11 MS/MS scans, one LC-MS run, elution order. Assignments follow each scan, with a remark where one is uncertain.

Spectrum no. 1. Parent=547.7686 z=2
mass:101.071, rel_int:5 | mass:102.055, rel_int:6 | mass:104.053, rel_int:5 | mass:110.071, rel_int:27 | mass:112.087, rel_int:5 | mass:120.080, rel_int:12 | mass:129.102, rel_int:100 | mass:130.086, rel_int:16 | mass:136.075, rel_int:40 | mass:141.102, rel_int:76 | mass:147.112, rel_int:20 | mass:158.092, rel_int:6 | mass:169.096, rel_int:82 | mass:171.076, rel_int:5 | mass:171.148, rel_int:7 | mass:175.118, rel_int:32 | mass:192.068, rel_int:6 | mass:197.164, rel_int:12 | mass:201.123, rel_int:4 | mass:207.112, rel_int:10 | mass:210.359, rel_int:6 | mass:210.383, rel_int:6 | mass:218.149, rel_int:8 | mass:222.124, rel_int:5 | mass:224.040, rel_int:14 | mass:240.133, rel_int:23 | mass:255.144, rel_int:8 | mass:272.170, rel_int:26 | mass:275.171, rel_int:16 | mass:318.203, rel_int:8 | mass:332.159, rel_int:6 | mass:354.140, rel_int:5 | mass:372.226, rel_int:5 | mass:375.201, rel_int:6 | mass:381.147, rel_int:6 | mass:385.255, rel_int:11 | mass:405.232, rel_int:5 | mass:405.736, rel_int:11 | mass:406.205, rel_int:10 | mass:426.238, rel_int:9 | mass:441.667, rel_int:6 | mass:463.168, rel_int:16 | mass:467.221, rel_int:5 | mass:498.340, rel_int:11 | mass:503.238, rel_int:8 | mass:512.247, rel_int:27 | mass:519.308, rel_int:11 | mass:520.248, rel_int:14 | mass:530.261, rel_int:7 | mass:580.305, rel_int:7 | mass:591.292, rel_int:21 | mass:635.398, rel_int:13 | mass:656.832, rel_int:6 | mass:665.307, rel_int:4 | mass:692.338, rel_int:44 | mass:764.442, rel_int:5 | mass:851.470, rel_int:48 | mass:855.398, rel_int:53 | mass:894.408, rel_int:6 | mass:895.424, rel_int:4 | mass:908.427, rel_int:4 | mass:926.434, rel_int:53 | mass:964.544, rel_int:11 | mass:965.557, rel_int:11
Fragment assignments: 129.102 y1-18; 169.096 b2; 141.102 a2; 926.434 y9; 855.398 y8; 692.338 y7; 136.075 Y immonium; 512.247 y10^2; 240.133 b3; 591.292 y6; 147.112 y1; 275.171 y3; 130.086 y1-17; 520.248 y5; 406.205 y4; 503.238 y10-18^2; 218.149 y2; 332.159 internal PAY; 222.124 b3-18; 104.053 M immonium; 908.427 y9-18; 201.123 y2-17
Hits:
* APAYTANMGAK (confidence 0.99)
Theoretical neutral mass: 1093.5226 Da; Mass error: +0.0 ppm; Backbone bonds with an ion: 10 of 10
Likely co-fragmented peptide: KISEHLLPR, charge 2, m/z 546.83; its peaks: 175.118 y1; 272.170 y2; 385.255 y3; 498.340 y4; 635.398 y5; 764.442 y6; 851.470 y7

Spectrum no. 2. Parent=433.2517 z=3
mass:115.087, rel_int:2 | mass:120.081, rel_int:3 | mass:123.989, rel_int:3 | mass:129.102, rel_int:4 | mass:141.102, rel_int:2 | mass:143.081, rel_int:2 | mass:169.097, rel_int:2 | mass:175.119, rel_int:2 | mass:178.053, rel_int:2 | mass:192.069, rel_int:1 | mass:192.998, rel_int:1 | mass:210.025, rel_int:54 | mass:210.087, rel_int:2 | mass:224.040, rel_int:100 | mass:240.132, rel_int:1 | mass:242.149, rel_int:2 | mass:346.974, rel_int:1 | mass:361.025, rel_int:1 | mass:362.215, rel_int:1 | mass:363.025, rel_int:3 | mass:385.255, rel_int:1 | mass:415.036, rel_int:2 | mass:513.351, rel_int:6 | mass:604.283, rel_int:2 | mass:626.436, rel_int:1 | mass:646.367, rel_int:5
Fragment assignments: 646.367 y6; 120.081 F immonium; 143.081 b2; 175.119 y1; 115.087 a2; 362.215 y11^3
Hits:
* AAAPAAAKPGFLGR (confidence 0.60)

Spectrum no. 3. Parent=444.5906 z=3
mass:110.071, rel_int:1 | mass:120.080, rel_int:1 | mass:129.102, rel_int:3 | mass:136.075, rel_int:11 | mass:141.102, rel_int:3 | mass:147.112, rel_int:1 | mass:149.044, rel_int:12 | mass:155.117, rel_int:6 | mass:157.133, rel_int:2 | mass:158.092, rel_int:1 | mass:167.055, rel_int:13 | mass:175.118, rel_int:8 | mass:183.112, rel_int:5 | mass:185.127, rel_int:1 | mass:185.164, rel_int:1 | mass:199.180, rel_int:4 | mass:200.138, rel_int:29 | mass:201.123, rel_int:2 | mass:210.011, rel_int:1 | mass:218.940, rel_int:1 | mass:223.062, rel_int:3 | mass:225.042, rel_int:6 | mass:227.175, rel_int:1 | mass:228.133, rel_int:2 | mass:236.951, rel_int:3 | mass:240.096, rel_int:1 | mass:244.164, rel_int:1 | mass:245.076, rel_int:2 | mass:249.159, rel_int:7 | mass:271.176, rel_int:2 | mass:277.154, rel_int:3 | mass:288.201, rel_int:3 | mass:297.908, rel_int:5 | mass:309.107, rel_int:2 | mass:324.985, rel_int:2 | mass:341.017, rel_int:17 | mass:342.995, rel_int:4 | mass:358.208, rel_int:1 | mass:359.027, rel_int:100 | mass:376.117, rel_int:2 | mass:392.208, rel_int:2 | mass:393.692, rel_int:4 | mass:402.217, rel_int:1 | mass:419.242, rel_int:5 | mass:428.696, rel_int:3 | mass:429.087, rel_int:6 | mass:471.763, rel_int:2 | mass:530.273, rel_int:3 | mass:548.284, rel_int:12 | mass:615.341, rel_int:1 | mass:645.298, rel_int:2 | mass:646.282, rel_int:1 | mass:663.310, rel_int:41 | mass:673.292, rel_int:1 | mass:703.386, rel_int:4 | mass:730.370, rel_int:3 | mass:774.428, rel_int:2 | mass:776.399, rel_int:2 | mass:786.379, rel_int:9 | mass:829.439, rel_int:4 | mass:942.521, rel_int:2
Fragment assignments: 136.075 Y immonium; 249.159 a2; 829.439 y7; 277.154 b2; 730.370 y6; 129.102 y1-18; 942.521 y8; 471.763 y8^2; 244.164 y2; 147.112 y1; 358.208 y3; 615.341 y5
Hits:
* LYLIVDKENPK (confidence 0.90)
Theoretical neutral mass: 1330.7497 Da; Mass error: +0.2 ppm; Backbone bonds with an ion: 8 of 10

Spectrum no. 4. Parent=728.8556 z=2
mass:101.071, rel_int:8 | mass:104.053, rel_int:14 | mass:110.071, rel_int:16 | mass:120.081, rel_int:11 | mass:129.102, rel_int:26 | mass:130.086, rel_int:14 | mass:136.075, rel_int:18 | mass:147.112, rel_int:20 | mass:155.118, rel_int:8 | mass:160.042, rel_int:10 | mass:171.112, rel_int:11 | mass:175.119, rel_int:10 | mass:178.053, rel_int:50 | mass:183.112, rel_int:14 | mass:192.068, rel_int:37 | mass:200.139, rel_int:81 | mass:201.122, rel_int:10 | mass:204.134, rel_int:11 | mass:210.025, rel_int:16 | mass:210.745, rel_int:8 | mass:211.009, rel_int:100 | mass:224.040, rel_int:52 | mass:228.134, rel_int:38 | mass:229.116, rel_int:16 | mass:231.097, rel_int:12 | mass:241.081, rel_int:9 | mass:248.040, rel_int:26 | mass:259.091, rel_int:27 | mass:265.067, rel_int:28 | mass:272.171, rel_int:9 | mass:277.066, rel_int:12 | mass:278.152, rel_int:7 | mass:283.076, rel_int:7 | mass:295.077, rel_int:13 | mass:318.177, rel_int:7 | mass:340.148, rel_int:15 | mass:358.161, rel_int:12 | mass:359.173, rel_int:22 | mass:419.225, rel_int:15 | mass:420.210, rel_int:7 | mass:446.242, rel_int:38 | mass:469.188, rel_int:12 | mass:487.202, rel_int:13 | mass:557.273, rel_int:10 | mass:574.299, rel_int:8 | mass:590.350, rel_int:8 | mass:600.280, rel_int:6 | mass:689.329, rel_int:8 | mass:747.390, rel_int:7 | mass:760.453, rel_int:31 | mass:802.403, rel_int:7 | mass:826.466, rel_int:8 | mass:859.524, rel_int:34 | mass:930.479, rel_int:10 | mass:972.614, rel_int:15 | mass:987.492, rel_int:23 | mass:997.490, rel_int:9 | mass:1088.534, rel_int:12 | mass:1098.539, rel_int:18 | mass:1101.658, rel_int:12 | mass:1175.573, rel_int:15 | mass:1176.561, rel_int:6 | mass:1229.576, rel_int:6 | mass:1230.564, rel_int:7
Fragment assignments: 200.139 a2; 228.134 b2; 129.102 y1-18; 359.173 b3; 147.112 y1; 1098.539 y10; 136.075 Y immonium; 419.225 y4; 104.053 M immonium; 130.086 y1-17; 204.134 y2; 997.490 y9; 747.390 y7; 318.177 y3; 1229.576 y11
Hits:
* NLMTSYNTLTNGK (confidence 0.99)
Theoretical neutral mass: 1455.7028 Da; Mass error: -4.2 ppm; Backbone bonds with an ion: 8 of 12

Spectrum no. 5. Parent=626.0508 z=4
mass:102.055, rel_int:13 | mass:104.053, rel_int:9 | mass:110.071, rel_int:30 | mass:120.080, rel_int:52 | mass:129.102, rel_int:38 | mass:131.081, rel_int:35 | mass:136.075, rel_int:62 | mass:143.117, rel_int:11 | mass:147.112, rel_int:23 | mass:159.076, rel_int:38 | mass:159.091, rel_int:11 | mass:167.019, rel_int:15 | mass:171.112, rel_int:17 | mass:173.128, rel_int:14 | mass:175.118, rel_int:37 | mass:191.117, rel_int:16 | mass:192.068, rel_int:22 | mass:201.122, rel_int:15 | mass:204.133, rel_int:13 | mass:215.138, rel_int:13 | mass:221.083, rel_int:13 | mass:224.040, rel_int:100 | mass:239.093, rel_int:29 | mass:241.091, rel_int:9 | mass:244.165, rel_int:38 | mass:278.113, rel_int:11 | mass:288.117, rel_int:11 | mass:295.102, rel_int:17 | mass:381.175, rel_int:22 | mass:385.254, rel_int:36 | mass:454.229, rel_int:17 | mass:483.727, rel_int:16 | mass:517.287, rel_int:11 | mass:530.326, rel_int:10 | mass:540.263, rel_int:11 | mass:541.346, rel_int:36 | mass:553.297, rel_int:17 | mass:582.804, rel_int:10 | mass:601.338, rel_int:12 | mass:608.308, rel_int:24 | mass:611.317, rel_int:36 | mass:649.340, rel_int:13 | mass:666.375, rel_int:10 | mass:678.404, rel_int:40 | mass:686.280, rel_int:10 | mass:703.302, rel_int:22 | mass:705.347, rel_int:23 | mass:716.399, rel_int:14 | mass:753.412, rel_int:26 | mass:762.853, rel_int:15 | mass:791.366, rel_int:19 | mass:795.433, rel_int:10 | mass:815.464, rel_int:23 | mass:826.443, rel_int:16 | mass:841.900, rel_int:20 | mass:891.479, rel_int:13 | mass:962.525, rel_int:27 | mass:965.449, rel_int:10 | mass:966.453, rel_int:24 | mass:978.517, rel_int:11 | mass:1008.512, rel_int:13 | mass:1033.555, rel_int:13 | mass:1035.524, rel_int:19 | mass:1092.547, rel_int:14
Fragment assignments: 136.075 Y immonium; 120.080 F immonium; 678.404 y6; 175.118 y1; 541.346 y5; 385.254 y3; 611.317 y11^2; 110.071 H immonium; 962.525 y8; 815.464 y7; 705.347 y13^2; 703.302 b7-17; 841.900 y16^2; 791.366 y15^2; 762.853 y14^2; 1033.555 y9; 278.113 b2; 517.287 y9^2; 582.804 y10^2; 104.053 M immonium
Hits:
* YNTNGGIVTGDGMGMAFHHGVPLR (confidence 0.99)
Theoretical neutral mass: 2500.1740 Da; Mass error: +0.0 ppm; Backbone bonds with an ion: 14 of 23

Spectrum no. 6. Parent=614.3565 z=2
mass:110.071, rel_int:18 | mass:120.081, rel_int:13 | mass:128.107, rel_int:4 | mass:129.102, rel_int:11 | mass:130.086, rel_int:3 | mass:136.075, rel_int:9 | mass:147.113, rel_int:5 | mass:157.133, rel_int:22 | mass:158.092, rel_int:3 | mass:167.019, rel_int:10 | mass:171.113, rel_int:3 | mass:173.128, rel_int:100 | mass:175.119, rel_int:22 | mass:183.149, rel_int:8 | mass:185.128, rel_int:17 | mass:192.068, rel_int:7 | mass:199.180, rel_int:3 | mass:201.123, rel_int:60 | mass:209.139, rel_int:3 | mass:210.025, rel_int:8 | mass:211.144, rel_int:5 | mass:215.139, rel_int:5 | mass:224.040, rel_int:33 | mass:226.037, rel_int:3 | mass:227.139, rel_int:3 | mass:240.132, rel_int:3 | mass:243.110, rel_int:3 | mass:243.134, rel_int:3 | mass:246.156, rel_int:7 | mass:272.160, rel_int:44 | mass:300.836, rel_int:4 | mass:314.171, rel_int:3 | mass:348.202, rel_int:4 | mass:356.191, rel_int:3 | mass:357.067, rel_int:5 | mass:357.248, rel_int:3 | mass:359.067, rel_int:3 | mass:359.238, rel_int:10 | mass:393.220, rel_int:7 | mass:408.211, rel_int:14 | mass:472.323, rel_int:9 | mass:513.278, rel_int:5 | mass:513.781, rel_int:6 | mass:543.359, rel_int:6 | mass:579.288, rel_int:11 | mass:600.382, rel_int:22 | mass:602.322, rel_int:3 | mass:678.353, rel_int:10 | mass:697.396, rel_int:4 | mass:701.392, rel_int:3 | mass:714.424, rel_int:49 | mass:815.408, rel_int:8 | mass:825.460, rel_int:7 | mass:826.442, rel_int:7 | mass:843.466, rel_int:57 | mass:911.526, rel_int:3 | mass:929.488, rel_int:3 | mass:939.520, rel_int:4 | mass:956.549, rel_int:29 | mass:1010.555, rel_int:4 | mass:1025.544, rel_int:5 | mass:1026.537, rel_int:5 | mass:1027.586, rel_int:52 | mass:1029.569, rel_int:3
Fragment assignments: 173.128 a2; 201.123 b2; 843.466 y8; 1027.586 y10; 714.424 y7; 272.160 b3; 956.549 y9; 157.133 internal IA-28; 175.119 y1; 600.382 y6; 185.128 internal IA; 359.238 y3; 472.323 y4; 826.442 y8-17; 246.156 y2; 825.460 y8-18; 543.359 y5; 215.139 internal LE-28; 939.520 y9-17; 1010.555 y10-17; 697.396 y7-17; 243.110 internal NGA; 356.191 internal NGAI; 158.092 y1-17; 243.134 internal LE; 314.171 internal ALE
Hits:
* SIALENGAILAR (confidence 0.99)
Theoretical neutral mass: 1226.6983 Da; Mass error: +0.1 ppm; Backbone bonds with an ion: 10 of 11

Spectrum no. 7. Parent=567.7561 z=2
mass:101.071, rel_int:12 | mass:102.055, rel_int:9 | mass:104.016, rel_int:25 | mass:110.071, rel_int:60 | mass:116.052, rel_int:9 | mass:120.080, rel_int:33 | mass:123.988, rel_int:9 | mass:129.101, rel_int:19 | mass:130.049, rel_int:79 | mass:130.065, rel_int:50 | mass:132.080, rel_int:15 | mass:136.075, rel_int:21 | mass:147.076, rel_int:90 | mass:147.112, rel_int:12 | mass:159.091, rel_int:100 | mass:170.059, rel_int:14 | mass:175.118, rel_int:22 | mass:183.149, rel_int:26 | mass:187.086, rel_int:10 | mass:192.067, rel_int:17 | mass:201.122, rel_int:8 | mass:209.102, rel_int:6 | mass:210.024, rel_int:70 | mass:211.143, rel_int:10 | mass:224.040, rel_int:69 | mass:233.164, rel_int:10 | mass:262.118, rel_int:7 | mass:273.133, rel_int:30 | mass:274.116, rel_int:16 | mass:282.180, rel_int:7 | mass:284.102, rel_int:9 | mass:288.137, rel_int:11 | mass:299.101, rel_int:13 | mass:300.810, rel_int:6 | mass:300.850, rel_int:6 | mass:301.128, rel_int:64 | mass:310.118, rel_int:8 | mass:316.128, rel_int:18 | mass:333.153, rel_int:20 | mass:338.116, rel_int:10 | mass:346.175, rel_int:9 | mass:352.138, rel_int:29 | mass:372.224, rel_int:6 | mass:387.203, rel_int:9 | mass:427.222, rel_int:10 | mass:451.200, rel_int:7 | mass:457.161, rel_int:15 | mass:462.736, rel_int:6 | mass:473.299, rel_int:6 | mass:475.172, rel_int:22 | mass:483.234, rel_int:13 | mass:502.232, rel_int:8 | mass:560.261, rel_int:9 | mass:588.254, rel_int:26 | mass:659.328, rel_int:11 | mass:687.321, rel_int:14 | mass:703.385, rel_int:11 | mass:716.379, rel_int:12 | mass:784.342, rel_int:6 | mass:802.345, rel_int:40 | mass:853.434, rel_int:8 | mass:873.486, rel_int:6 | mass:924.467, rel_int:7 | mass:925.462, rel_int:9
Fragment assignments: 159.091 W immonium; 147.076 y1; 130.049 y1-17; 301.128 b2; 110.071 H immonium; 802.345 b6; 273.133 a2; 588.254 b4; 475.172 b3; 136.075 Y immonium; 333.153 y2; 316.128 y2-17; 457.161 b3-18; 687.321 b5; 101.071 Q immonium; 659.328 a5; 288.137 internal C[+71.0371]L; 338.116 internal YC[+71.0371]; 387.203 internal C[+71.0371]LV; 560.261 a4; 502.232 internal C[+71.0371]LVD; 310.118 internal YC[+71.0371]-28; 451.200 internal YC[+71.0371]L; 784.342 b6-18
Hits:
* HYC[+71.0371]LVDWQ (confidence 0.90)

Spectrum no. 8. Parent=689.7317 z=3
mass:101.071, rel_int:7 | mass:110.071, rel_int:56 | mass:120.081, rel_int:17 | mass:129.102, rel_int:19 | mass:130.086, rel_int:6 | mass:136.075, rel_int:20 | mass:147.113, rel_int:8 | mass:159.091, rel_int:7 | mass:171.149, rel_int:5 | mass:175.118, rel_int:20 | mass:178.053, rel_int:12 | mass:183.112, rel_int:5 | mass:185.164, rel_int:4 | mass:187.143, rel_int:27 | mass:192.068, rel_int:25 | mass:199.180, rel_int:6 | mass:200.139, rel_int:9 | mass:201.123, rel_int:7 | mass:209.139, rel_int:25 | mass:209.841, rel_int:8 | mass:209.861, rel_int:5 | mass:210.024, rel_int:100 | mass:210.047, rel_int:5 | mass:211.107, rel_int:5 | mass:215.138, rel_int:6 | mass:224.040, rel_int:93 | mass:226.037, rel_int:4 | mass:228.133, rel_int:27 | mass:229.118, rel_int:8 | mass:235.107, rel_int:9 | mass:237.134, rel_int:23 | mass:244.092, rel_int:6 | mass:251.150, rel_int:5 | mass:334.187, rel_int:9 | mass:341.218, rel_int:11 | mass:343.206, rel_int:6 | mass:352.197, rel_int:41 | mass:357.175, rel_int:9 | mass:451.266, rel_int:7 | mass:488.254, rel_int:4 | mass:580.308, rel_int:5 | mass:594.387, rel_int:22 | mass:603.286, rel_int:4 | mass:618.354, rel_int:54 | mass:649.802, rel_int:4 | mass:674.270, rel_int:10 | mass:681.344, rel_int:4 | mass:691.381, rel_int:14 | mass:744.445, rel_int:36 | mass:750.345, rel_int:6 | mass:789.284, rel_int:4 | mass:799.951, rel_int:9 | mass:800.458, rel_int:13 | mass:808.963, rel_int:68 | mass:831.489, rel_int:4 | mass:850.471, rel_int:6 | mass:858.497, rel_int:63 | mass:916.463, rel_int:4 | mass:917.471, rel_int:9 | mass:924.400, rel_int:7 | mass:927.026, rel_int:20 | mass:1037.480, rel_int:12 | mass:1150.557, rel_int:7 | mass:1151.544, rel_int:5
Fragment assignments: 808.963 y14^2; 858.497 y15^2; 110.071 H immonium; 618.354 y16^3; 352.197 b3; 744.445 y13^2; 187.143 a2; 594.387 y10^2; 175.118 y1; 927.026 y16^2; 800.458 y14-18^2 M+1; 357.175 internal QDI; 334.187 b3-18; 799.951 y14-18^2; 451.266 b4; 101.071 Q immonium; 343.206 y3; 215.138 b2; 580.308 b5; 831.489 y7-17
Hits:
* TIHVEGQDILLHLVRPAR (confidence 0.90)
Theoretical neutral mass: 2066.1749 Da; Mass error: -0.8 ppm; Backbone bonds with an ion: 7 of 17

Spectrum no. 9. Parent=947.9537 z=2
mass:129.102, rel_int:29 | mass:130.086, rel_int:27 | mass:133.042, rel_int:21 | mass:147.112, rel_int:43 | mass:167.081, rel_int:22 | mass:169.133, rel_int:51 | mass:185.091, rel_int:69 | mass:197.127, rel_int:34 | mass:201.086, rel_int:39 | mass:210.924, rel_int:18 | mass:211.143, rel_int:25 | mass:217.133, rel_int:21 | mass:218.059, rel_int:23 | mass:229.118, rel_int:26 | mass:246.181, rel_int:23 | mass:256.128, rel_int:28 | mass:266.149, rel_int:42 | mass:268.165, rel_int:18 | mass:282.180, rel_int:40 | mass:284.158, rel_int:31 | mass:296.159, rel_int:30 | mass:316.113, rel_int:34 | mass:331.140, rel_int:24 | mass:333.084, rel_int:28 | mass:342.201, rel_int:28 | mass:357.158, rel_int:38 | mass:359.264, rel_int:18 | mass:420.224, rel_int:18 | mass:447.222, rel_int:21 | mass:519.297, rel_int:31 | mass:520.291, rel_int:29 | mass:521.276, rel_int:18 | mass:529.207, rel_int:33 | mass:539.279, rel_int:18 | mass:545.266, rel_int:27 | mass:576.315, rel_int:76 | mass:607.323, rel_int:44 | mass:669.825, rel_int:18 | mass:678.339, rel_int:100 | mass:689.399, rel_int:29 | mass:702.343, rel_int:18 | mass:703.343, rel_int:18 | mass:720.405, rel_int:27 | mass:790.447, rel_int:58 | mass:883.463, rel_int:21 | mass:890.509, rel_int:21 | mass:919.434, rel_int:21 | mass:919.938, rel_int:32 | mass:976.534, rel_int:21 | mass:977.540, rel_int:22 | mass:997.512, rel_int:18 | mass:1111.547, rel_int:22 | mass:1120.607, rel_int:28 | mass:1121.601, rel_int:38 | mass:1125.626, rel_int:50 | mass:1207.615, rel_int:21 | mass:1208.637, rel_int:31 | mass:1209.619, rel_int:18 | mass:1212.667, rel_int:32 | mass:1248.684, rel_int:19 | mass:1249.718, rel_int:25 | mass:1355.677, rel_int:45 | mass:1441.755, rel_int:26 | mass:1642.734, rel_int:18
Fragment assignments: 678.339 y11^2; 1355.677 y11; 607.323 y5; 147.112 y1; 197.127 a2; 316.113 internal AED; 296.159 b3; 129.102 y1-18; 520.291 y4; 130.086 y1-17; 720.405 y6; 1111.547 y9; 883.463 y7; 669.825 y11-17^2; 268.165 a3; 997.512 y8
Hits:
* [-17.0265]-QLAEDPFNNYLSMNKK (confidence 0.99)
Theoretical neutral mass: 1893.8931 Da; Mass error: -0.1 ppm; Backbone bonds with an ion: 9 of 15

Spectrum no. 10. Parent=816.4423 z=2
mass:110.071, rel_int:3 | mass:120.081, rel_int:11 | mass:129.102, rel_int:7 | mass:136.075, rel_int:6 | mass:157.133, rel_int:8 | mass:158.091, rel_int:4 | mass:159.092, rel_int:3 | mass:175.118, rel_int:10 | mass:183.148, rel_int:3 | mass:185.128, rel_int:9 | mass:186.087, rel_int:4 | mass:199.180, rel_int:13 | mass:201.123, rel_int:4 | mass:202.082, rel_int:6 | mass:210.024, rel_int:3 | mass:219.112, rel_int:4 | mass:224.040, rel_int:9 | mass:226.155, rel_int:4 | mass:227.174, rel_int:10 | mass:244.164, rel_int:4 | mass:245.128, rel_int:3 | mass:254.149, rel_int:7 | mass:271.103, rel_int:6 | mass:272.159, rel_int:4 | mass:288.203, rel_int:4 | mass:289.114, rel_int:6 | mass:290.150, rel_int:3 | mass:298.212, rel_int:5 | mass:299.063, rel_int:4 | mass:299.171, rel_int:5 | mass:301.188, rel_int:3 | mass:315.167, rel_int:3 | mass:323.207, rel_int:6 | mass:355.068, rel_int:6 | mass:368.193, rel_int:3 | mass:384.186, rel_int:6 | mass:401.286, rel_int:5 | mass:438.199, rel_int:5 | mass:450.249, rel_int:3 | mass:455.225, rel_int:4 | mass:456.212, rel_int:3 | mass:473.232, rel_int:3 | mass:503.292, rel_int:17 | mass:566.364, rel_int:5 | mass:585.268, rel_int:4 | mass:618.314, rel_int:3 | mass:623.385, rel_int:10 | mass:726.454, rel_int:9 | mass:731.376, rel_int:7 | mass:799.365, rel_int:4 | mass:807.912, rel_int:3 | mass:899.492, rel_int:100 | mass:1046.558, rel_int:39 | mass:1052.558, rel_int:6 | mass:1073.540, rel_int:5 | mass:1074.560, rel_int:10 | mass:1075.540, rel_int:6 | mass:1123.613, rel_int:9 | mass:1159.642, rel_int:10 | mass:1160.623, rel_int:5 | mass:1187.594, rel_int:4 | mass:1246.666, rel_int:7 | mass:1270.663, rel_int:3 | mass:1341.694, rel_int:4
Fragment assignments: 899.492 y8; 1046.558 y9; 503.292 y4; 120.081 F immonium; 175.118 y1; 1159.642 y10; 185.128 b2; 157.133 a2; 254.149 b3-18; 1246.666 y11; 289.114 internal SNS; 202.082 internal SN; 271.103 internal SNS-18; 244.164 a3; 158.091 y1-17; 272.159 b3; 288.203 y2; 455.225 b5-18; 201.123 internal LS; 618.314 y5; 450.249 y8^2; 315.167 internal LSN; 473.232 b5; 245.128 internal FP; 368.193 b4-18
Hits:
* ALSNSLFPALDSQLR (confidence 0.99)
Theoretical neutral mass: 1630.8679 Da; Mass error: +1.3 ppm; Backbone bonds with an ion: 10 of 14

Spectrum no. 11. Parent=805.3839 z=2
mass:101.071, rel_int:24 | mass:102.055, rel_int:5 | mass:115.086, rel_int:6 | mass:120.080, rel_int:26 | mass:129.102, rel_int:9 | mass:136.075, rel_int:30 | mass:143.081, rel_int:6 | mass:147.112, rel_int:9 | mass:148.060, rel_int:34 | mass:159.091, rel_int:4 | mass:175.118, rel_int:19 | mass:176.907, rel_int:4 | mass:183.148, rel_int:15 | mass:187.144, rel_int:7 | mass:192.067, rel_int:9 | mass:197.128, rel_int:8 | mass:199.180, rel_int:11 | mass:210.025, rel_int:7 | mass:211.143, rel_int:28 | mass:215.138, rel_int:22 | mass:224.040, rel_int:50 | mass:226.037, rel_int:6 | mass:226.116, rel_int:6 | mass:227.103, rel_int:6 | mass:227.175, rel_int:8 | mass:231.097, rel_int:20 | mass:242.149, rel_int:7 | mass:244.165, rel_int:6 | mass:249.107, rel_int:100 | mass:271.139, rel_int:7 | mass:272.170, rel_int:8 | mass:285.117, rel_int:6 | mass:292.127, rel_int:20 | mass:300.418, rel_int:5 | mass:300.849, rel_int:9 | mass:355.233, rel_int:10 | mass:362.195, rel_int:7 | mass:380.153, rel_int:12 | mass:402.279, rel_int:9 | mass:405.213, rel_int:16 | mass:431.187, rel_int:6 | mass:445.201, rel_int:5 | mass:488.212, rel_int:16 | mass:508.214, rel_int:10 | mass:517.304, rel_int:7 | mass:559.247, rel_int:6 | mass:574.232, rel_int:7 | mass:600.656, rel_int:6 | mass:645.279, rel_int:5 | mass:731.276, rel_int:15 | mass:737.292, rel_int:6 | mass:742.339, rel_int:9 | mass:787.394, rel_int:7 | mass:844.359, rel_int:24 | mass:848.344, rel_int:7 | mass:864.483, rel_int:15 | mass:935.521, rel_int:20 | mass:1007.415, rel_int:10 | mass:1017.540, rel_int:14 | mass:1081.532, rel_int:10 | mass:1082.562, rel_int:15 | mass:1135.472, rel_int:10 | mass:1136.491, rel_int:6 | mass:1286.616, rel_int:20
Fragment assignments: 249.107 y2; 148.060 y1; 136.075 Y immonium; 101.071 Q immonium; 844.359 b8; 231.097 y2-18; 405.213 internal LYQ; 731.276 b7; 355.233 internal QII; 1007.415 b9; 1135.472 b10; 271.139 b3; 362.195 y3; 143.081 b2; 115.086 a2; 102.055 E immonium
Hits:
* AAQSDEELYQIITE (confidence 0.99)
Theoretical neutral mass: 1608.7519 Da; Mass error: +0.8 ppm; Backbone bonds with an ion: 9 of 13

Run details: Protease: trypsin. Mass spectrometer: Q Exactive HF.